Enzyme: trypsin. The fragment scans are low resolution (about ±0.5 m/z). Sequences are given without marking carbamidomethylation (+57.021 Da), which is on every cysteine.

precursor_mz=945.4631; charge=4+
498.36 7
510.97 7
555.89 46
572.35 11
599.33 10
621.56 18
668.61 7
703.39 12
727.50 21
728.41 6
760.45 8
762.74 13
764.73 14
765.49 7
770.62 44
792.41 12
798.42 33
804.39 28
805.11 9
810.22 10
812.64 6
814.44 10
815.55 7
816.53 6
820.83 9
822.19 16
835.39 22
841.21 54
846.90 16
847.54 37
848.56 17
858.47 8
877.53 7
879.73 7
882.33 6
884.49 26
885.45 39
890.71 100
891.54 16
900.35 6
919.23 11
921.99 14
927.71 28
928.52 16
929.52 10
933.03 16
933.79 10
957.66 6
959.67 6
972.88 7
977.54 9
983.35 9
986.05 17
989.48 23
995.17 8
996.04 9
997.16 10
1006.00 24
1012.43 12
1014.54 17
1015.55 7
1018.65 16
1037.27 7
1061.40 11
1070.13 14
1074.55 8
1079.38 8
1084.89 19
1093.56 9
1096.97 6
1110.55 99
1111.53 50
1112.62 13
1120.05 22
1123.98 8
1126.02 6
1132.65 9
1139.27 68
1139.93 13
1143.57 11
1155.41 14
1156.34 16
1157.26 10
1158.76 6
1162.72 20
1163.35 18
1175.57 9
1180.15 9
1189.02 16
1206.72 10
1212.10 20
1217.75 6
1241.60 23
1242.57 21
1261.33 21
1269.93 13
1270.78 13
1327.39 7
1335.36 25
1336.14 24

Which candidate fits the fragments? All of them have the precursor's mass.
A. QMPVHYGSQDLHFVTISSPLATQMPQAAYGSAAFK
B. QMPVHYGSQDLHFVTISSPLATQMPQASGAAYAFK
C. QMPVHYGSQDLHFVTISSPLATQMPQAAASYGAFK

QMPVHYGSQDLHFVTISSPLATQMPQASGAAYAFK, labeled B. Match counts for b and y ions: 27 for A, 31 for B and 27 for C.

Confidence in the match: very strong
Peaks accounted for:
y11++ 555.89
b10++ 572.35
y5 599.33
y7 727.50
y7 isotope 728.41
b21+++ or b13++ 770.62
y8 814.44
y8 isotope 815.55
b8-H2O 882.33
y9 885.45
b24+++ 890.71
b8 900.35
b16++ 927.71
b18++ 1014.54
y11-NH3 1093.56
y11 1110.55
y11 isotope 1111.53
y22++ or b20++ 1120.05
b32+++ 1139.27
b10 1143.57
b21++ 1155.41
y34+++ 1217.75
y12 1241.60
y12 isotope 1242.57
b23++ 1269.93
b24++ 1335.36